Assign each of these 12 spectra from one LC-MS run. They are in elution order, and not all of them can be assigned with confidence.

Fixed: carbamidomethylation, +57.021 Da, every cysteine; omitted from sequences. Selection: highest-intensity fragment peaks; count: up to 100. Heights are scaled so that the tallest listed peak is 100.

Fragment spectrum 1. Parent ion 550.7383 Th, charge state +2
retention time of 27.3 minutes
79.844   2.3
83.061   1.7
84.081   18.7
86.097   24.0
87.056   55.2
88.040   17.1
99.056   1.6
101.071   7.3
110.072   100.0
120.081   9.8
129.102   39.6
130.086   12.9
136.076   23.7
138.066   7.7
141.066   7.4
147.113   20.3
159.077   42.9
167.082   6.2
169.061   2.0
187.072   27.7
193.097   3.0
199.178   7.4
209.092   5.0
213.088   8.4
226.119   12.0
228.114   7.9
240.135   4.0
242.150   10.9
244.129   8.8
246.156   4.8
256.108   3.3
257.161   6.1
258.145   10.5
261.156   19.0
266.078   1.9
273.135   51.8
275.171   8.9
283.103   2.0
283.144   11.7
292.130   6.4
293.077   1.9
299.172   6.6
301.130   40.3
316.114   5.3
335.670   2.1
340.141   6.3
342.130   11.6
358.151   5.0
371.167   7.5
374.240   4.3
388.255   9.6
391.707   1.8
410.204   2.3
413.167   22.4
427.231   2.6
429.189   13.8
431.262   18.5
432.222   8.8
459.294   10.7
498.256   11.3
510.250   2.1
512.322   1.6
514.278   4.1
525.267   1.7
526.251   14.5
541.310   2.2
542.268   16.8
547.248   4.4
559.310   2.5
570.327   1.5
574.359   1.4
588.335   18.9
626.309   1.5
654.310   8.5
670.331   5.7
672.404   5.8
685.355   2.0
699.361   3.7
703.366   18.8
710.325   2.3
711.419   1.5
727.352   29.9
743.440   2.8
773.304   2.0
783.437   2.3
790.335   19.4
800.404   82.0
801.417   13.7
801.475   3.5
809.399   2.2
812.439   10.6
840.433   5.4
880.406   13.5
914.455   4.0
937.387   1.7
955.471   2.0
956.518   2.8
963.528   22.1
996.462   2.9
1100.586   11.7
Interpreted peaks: [(87.056, "N immonium"), (136.076, "Y immonium"), (790.335, "y7"), (88.040, "D immonium"), (283.144, "a2"), (120.081, "F immonium"), (432.222, "y4"), (246.156, "y2"), (547.248, "y5"), (773.304, "y7-17")]
Plausible peptides: {"YFNEDGEAR": 0.75}
Looks chimeric with: HYGALQGLNK/2 at m/z 550.80, with y1 147.113, y2 261.156, b2 301.130, b3 358.151, y3 374.240, b4 429.189, y4 431.262, b6 670.331, y6 672.404, b7 727.352, y7 743.440, b8 840.433, y9 963.528

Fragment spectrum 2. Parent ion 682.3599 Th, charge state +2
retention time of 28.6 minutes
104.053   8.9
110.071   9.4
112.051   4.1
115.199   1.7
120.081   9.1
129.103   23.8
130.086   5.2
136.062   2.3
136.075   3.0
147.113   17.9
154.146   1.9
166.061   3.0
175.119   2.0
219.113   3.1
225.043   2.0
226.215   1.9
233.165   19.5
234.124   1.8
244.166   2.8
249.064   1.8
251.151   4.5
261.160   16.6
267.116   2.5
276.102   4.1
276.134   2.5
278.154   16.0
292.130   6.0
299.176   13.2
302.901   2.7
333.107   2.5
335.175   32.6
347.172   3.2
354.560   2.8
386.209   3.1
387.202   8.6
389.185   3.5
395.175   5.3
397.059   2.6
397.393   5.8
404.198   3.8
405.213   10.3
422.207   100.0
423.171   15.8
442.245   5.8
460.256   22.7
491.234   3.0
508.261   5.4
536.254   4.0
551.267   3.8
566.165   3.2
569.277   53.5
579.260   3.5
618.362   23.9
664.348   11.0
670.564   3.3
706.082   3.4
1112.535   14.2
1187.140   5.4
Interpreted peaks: -
Plausible peptides: unassigned

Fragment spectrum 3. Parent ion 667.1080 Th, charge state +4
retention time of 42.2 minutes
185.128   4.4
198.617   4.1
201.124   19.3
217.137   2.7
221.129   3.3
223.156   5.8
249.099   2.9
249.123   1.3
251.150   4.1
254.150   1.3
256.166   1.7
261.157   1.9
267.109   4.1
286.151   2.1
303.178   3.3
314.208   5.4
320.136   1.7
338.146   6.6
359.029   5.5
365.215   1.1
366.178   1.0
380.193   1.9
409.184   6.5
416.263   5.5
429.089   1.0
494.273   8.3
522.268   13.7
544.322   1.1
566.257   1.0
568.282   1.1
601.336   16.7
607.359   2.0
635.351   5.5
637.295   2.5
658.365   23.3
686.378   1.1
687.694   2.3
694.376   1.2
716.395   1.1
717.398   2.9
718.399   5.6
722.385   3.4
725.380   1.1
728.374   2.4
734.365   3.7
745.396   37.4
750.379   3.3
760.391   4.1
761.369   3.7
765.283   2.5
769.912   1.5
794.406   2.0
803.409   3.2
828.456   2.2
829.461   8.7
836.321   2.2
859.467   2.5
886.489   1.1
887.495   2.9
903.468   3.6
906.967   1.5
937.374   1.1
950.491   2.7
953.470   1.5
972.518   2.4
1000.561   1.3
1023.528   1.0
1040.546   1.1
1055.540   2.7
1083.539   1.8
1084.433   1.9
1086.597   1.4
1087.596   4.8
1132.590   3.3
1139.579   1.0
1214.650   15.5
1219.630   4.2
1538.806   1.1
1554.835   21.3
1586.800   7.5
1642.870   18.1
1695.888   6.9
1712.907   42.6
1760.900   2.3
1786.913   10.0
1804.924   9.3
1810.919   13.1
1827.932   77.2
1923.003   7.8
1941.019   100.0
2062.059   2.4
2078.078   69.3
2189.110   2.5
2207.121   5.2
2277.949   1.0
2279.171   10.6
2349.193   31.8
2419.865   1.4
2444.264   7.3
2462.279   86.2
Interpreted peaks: -
Plausible peptides: not identified

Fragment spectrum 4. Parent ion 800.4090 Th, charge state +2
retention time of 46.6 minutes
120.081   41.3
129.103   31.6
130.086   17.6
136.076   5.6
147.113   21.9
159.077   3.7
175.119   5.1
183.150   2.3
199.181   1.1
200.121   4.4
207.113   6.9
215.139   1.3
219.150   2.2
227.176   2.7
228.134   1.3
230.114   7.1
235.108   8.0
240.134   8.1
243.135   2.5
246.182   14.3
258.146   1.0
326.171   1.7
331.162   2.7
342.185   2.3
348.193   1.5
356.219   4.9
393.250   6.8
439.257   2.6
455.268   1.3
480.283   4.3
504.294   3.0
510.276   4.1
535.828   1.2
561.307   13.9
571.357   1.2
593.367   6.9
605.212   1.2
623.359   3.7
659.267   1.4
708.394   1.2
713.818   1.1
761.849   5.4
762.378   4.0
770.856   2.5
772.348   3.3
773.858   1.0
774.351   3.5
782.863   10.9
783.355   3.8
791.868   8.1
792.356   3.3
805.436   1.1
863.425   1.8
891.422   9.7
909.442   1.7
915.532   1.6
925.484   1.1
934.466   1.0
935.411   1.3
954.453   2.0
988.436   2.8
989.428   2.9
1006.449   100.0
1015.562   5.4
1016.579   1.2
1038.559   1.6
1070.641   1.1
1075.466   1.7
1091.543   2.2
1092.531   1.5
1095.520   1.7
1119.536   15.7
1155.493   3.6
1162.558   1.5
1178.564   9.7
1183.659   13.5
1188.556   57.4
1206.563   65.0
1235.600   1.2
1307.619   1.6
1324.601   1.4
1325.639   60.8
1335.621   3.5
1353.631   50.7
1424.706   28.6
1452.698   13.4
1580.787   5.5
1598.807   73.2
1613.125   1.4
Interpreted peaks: -
Plausible peptides: not identified
Some peaks fit a peptide that may have been co-isolated: AYLREEEDLSFVK/2 at m/z 799.91, with y1 147.113, b2 235.108, y2 246.182, b3 348.193, y3 393.250, y4 480.283, b4 504.294, y5 593.367, y6 708.394, b6 762.378, b7 891.422, b8 1006.449, y9 1095.520, b9 1119.536, b10 1206.563, b11 1353.631, b12 1452.698

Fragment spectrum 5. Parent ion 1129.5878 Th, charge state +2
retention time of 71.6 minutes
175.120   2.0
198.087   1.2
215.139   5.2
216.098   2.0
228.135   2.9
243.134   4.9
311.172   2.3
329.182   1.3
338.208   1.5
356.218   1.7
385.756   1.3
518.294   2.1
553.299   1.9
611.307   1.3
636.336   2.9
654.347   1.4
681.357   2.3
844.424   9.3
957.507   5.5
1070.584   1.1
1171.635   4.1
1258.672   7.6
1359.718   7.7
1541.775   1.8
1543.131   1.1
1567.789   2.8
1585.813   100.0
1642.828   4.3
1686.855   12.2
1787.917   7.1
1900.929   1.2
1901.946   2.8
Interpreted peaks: -
Plausible peptides: not identified
Some peaks fit a peptide that may have been co-isolated: EILNTTPETSTLIYYTLER/2 at m/z 1129.09, with y1 175.120, b2 243.134, b3 356.218, y4 518.294, y5 681.357, y6 844.424, y7 957.507, y8 1070.584, y9 1171.635, y10 1258.672, y11 1359.718, y13 1585.813, y14 1686.855, y15 1787.917, y16 1901.946

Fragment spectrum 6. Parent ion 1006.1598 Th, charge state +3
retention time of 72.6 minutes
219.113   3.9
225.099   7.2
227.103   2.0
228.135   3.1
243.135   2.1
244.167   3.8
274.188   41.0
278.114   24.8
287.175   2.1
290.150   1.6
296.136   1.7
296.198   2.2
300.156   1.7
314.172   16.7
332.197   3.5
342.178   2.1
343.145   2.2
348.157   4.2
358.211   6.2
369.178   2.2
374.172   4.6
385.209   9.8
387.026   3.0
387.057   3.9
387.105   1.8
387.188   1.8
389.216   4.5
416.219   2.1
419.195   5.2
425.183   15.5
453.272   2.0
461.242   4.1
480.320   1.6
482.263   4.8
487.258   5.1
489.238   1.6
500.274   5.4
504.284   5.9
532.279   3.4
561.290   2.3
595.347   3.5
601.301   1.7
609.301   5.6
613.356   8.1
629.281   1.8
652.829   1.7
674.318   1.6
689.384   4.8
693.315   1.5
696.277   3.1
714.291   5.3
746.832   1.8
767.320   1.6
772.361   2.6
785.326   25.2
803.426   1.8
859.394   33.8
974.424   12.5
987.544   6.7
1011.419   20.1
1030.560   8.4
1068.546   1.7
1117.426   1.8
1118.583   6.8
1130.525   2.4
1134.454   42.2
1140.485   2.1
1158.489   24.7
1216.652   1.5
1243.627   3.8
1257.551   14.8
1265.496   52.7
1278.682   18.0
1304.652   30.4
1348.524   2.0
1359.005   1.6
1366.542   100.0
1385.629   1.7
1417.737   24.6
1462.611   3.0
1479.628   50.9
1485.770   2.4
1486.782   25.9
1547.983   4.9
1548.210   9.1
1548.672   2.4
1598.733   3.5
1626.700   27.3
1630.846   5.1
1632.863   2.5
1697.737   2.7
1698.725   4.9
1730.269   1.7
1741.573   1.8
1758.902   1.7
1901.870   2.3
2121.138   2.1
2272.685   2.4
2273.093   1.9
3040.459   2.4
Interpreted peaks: -
Plausible peptides: unknown
Some peaks fit a peptide that may have been co-isolated: HSAMTADAPEFVQNVLGEMALNKGDELK/3 at m/z 1005.83, with b2 225.099, b3 296.136, y5 561.290, y6 689.384, b7 714.291, b8 785.326, y7 803.426, y9 987.544, b10 1011.419, y10 1118.583, b11 1158.489, b12 1257.551, y12 1304.652, y13 1417.737, b15 1598.733, y15 1630.846, y16 1758.902

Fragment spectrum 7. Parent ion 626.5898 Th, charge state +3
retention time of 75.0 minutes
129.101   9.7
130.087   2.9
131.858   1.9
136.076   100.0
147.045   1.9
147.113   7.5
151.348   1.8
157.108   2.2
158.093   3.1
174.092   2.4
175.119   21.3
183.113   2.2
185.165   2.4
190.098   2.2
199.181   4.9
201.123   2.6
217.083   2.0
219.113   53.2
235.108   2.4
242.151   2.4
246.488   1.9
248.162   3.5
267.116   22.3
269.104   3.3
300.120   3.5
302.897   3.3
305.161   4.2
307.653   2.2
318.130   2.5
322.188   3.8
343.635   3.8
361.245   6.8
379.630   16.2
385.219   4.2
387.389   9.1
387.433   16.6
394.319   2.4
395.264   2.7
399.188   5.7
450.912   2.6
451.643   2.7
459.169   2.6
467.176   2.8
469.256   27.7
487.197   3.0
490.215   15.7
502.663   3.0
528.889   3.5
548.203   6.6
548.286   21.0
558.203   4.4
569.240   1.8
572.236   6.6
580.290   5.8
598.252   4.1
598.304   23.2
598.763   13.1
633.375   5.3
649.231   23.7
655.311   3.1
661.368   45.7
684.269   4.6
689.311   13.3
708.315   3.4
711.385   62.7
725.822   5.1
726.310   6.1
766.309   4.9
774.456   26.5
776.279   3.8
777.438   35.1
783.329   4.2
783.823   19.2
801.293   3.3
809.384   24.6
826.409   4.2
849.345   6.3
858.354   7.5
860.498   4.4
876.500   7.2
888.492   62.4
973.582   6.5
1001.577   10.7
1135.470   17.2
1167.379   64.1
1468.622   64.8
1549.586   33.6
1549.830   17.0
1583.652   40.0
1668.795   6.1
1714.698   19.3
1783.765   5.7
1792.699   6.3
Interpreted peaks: -
Plausible peptides: no peptide assigned
Some peaks fit a peptide that may have been co-isolated: RIDYLLNLVSETVITK/3 at m/z 626.36, with y1 147.113, y2 248.162, y3 361.245, b3 385.219, b4 548.286, b5 661.368, b6 774.456, y7 777.438, y8 876.500, b7 888.492, b8 1001.577

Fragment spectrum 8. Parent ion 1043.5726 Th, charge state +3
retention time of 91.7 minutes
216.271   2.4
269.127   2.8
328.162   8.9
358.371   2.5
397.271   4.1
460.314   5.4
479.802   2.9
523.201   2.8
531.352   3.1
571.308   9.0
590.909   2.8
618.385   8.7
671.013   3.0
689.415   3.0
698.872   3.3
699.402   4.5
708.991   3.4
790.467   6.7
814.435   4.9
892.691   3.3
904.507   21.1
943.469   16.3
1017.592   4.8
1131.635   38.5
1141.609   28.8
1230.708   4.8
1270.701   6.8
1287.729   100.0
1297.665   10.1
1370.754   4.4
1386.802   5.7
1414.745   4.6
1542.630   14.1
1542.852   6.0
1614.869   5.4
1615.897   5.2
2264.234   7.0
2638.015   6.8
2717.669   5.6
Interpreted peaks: [(1287.729, "y13"), (1131.635, "y11"), (1141.609, "b10"), (904.507, "y9"), (943.469, "b8"), (1297.665, "b12-18"), (571.308, "b10^2"), (328.162, "int. VNN"), (618.385, "y6"), (1270.701, "y13-17"), (790.467, "y8"), (1386.802, "y14"), (460.314, "y4"), (1614.869, "y16"), (814.435, "b7"), (1017.592, "y10"), (1230.708, "y12"), (1414.745, "b13"), (699.402, "b6"), (698.872, "b13-18^2"), (531.352, "y5"), (689.415, "y7")]
Plausible peptides: {"KLSEQLDEVVSSVVNNVGVNLNTASASLLK selected as M+1": 0.90}
Share of listed intensity explained: 79%
Cleavages seen: 17 of 29

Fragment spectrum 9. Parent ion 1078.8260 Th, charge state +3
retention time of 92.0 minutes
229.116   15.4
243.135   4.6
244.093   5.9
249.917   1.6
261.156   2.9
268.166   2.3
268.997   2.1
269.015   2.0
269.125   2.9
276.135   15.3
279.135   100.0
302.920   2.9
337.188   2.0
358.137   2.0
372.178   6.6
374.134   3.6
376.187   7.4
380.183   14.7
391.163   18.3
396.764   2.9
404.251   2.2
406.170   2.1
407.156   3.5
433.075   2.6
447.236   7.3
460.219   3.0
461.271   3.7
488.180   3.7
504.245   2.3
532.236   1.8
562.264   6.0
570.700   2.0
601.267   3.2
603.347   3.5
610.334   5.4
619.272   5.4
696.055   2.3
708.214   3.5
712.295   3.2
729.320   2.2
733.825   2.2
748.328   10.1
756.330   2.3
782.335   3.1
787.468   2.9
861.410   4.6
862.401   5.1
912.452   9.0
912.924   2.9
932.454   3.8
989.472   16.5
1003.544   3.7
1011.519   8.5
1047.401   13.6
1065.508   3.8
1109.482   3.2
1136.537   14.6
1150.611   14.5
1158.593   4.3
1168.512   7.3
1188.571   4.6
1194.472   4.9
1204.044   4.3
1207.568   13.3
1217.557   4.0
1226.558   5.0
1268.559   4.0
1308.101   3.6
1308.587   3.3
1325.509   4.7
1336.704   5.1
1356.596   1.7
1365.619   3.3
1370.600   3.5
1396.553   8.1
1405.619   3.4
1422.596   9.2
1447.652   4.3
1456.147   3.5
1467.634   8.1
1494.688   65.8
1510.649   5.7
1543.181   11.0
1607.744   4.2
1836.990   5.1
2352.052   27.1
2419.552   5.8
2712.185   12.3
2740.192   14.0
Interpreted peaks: -
Plausible peptides: no confident match

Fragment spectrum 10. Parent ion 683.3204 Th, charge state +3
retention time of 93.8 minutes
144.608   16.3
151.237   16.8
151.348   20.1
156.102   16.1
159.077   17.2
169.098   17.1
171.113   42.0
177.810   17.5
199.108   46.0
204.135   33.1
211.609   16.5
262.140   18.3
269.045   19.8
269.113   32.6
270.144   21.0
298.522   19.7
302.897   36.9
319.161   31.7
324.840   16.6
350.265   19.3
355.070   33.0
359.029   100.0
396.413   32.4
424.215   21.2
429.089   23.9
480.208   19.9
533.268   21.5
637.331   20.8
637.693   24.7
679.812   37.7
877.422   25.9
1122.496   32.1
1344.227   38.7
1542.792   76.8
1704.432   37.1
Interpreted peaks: -
Plausible peptides: not identified

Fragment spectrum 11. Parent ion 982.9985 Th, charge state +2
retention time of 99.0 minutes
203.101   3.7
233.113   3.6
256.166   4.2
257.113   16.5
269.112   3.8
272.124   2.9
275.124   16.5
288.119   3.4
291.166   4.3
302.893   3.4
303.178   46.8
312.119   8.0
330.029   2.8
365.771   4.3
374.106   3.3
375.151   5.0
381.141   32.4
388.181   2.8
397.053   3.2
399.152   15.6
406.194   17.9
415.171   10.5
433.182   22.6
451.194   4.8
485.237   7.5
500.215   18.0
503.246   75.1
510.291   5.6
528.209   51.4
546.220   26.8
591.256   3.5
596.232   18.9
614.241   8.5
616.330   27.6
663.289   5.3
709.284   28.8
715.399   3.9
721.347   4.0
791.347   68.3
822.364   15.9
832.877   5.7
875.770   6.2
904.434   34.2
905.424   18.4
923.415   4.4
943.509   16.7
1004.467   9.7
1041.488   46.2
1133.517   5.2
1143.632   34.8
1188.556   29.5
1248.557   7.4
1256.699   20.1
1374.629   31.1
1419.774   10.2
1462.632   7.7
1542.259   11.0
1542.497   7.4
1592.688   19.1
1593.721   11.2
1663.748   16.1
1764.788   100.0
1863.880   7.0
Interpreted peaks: -
Plausible peptides: no confident match

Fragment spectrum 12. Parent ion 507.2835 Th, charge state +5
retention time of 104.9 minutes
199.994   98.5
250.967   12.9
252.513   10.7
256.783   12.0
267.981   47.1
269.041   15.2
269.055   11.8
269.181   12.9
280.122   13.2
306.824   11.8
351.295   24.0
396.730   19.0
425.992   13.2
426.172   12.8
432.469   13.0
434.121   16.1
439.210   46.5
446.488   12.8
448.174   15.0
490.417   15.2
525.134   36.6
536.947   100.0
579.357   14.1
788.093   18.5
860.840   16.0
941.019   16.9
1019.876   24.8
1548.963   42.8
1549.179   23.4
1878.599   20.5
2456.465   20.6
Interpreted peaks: -
Plausible peptides: not identified

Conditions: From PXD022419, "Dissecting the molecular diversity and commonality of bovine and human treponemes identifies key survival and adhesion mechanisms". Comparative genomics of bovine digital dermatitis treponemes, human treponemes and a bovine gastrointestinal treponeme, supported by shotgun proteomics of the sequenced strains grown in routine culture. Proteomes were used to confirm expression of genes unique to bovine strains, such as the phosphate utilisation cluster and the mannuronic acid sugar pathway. The sample: organism: Treponema phagedenis; material: cell pellet. Proteolysis was carried out with trypsin. The mass spectrometer used for acquisition was Q Exactive.